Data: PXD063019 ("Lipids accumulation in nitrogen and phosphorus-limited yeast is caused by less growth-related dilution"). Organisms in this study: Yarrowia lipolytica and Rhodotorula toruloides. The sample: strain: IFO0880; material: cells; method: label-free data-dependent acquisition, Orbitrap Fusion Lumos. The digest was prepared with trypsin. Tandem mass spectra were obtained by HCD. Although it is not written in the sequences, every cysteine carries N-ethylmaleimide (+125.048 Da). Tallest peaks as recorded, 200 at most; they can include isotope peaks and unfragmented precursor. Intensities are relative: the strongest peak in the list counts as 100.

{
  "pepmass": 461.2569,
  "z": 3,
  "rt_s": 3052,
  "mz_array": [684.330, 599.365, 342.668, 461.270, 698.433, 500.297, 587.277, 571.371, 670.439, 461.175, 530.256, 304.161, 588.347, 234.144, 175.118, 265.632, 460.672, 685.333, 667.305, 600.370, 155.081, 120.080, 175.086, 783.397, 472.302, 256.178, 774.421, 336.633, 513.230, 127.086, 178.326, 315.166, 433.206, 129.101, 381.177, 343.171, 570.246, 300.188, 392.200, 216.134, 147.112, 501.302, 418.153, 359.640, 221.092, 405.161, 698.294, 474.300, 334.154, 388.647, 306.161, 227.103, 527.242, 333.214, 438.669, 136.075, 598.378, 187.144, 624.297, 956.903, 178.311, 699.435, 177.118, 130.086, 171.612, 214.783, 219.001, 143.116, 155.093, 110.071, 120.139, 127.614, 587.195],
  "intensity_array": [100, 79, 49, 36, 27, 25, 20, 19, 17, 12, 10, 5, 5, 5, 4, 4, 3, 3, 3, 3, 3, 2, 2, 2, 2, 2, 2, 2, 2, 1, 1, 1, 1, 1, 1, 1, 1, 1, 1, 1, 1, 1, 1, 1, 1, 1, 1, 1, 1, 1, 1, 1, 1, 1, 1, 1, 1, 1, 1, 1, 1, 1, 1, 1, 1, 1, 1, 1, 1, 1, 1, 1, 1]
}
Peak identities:
175.118,y1
304.161,y2
433.206,y3
530.256,y4
265.632,y4^2
587.277,y5
684.330,y6
342.668,y6^2
783.397,y7
392.200,y7^2
256.178,b2
177.118,b3^2
500.297,b4
599.365,b5
300.188,b5^2
698.433,b6
513.230,y4-NH3
570.246,y5-NH3
667.305,y6-NH3
334.154,y6-NH3^2
120.080,b2-NH3^2
472.302,a4
571.371,a5
670.439,a6
127.086,PG-CO internal
155.081,PG internal
227.103,PE internal
381.177,PGPE internal
343.171,y6^2+i
501.302,b4+i
600.370,b5+i
685.333,y6+i
699.435,b6+i
Top hit: RVPFVVPGPEER
Confidence: 0.99
Elemental formula: C63H100N18O17
Monoisotopic mass: 1380.7514 Da
Error: -1.8 ppm
Intensity explained: 81%
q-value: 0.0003
Measured neutral mass: 1380.749 Da